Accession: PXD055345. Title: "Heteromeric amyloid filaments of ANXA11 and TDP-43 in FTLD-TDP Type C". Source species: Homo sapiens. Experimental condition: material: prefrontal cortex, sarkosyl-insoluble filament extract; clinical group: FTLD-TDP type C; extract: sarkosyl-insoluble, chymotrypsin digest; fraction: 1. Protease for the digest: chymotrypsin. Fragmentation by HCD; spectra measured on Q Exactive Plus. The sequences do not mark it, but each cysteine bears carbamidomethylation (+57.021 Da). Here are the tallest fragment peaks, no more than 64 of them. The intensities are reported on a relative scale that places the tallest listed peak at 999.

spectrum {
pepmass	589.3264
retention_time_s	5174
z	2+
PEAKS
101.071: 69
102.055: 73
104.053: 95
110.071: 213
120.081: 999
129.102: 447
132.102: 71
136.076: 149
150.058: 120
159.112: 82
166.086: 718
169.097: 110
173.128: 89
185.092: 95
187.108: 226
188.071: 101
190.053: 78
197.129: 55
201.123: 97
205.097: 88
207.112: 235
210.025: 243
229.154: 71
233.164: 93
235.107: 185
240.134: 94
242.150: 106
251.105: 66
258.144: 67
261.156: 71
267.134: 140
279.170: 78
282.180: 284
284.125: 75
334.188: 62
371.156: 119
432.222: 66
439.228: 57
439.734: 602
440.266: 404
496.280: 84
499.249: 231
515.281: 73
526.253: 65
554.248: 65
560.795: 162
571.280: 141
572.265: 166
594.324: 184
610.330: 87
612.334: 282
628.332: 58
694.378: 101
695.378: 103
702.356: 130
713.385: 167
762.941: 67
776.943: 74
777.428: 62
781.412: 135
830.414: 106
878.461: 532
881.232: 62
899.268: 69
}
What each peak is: y1 +F at 166.086 | y2 +T at 267.134 | y6 at 694.378 | y7 +S at 781.412 | y8 +P at 878.461 | y8²⁺ at 439.734 | y9²⁺ +L at 496.280 | b2 +VS at 187.108 | b2-H2O at 169.097 | b3-H2O at 282.180 | a2 at 159.112 | internal PSGE at 371.156 | internal PSGEK at 499.249 | internal PSGEKI at 612.334 | immonium E at 102.055 | immonium F at 120.081
First choice: VSLPSGEKITF (prob. 99%)
Cleavages seen: 6 of 10 | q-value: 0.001 | Species: Homo sapiens | Precursor neutral mass: 1176.638 Da